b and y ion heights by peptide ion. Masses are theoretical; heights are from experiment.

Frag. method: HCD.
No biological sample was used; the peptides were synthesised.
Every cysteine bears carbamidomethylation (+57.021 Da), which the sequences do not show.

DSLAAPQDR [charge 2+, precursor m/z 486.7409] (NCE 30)
    175.119:12 = y_1
    203.066:14 = b_2
    258.132:8 = y_4 2+
    290.146:1 = y_2
    293.651:5 = y_5 2+
    316.150:21 = b_3
    385.711:2 = y_7 2+
    387.187:15 = b_4
    418.204:2 = y_3
    458.225:4 = b_5
    515.257:95 = y_4
    586.294:72 = y_5
    657.331:100 = y_6
    770.416:13 = y_7

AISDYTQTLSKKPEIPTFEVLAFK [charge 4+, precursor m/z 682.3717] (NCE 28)
    147.113:4 = y_1
    185.128:24 = b_2
    272.160:3 = b_3
    294.181:4 = y_2
    365.218:6 = y_3
    478.302:4 = y_4
    526.295:14 = y_9 2+
    577.371:4 = y_5
    695.884:4 = y_12 2+
    706.413:4 = y_6
    726.412:3 = y_19 3+
    780.766:6 = y_20 3+
    819.109:10 = y_21 3+
    838.449:1 = b_15 2+
    848.120:100 = y_22 3+
    853.482:6 = y_7
    867.495:4 = y_15 2+
    924.037:1 = y_16 2+
    954.529:3 = y_8
    974.561:4 = y_17 2+
    1038.591:1 = y_18 2+
    1051.582:18 = y_9
    1390.762:3 = y_12

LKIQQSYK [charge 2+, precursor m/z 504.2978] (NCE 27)
    147.113:12 = y_1
    242.186:24 = b_2
    310.176:3 = y_2
    355.270:8 = b_3
    397.208:4 = y_3
    447.756:43 = y_7 2+
    525.267:6 = y_4
    653.325:22 = y_5
    698.420:2 = b_6
    766.409:100 = y_6
    861.483:5 = b_7
    894.504:5 = y_7

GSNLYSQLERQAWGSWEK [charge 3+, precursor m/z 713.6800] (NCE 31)
    145.061:6 = b_2
    147.113:9 = y_1
    259.104:24 = b_3
    276.155:9 = y_2
    372.188:13 = b_4
    462.235:8 = y_3
    535.251:3 = b_5
    549.267:5 = y_4
    574.286:7 = y_9 2+
    574.788:4 = b_10 2+
    606.288:17 = y_5
    638.807:7 = y_10 2+
    695.349:10 = y_11 2+
    759.378:13 = y_12 2+
    792.367:16 = y_6
    802.894:77 = y_13 2+
    863.405:5 = y_7
    884.426:100 = y_14 2+
    940.968:26 = y_15 2+
    991.463:2 = y_8
    997.990:7 = y_16 2+
    1147.564:3 = y_9

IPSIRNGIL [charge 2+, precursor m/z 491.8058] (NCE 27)
    132.102:7 = y_1
    211.144:5 = b_2
    245.186:1 = y_2
    298.176:1 = b_3
    369.716:9 = b_7 2+
    426.259:6 = b_8 2+
    435.264:100 = y_8 2+
    572.352:3 = y_5
    685.436:3 = y_6
    738.426:7 = b_7
    772.468:24 = y_7
    851.510:5 = b_8
    869.520:25 = y_8

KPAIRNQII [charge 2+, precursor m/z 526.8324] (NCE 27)
    226.155:6 = b_2
    404.743:16 = b_7 2+
    461.285:56 = b_8 2+
    462.785:47 = y_8 2+
    643.389:6 = y_5
    756.473:6 = y_6
    808.479:3 = b_7
    827.510:28 = y_7
    924.562:100 = y_8

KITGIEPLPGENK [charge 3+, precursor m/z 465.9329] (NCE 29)
    147.113:4 = y_1
    242.186:2 = b_2
    261.156:12 = y_2
    272.640:44 = y_5 2+
    321.695:5 = b_6 2+
    343.234:2 = b_3
    370.221:9 = b_7 2+
    377.708:4 = y_7 2+
    390.198:2 = y_3
    400.255:6 = b_4
    447.220:12 = y_4
    513.340:22 = b_5
    544.273:100 = y_5
    642.382:59 = b_6
    657.357:2 = y_6
    739.435:6 = b_7
    754.409:8 = y_7
    852.519:4 = b_8

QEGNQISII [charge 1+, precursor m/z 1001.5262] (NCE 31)
    258.108:12 = b_2
    315.130:21 = b_3
    429.173:100 = b_4
    557.231:48 = b_5
    670.315:30 = b_6

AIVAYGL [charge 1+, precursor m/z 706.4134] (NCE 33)
    132.102:1 = y_1
    185.128:53 = b_2
    189.123:11 = y_2
    284.197:100 = b_3
    352.187:21 = y_3
    355.234:47 = b_4
    423.224:5 = y_4
    518.297:2 = b_5
    522.292:2 = y_5
    575.319:1 = b_6

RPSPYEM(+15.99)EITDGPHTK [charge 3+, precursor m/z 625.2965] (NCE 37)
    147.113:25 = y_1
    248.160:12 = y_2
    254.161:41 = b_2
    270.150:5 = y_5 2+
    301.158:4 = b_5 2+
    341.193:24 = b_3
    365.680:7 = b_6 2+
    385.219:14 = y_3
    439.197:14 = b_7 2+
    482.272:15 = y_4
    503.719:5 = b_8 2+
    539.294:78 = y_5
    601.309:74 = b_5
    654.321:32 = y_6
    730.352:100 = b_6
    755.368:97 = y_7
    868.452:25 = y_8
    877.387:23 = b_7
    997.495:12 = y_9
    1006.430:37 = b_8

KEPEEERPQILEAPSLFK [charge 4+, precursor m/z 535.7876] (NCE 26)
    147.113:1 = y_1
    258.145:2 = b_2
    294.181:3 = y_2
    296.179:22 = y_5 2+
    331.697:4 = y_6 2+
    375.184:2 = b_9 3+
    407.265:2 = y_3
    450.574:2 = b_11 3+
    452.761:2 = y_8 2+
    494.297:5 = y_4
    562.273:49 = b_9 2+
    591.350:40 = y_5
    618.815:100 = b_10 2+
    662.387:17 = y_6
    675.357:25 = b_11 2+
    739.878:38 = b_12 2+
    775.396:12 = b_13 2+
    791.430:34 = y_7
    904.514:5 = y_8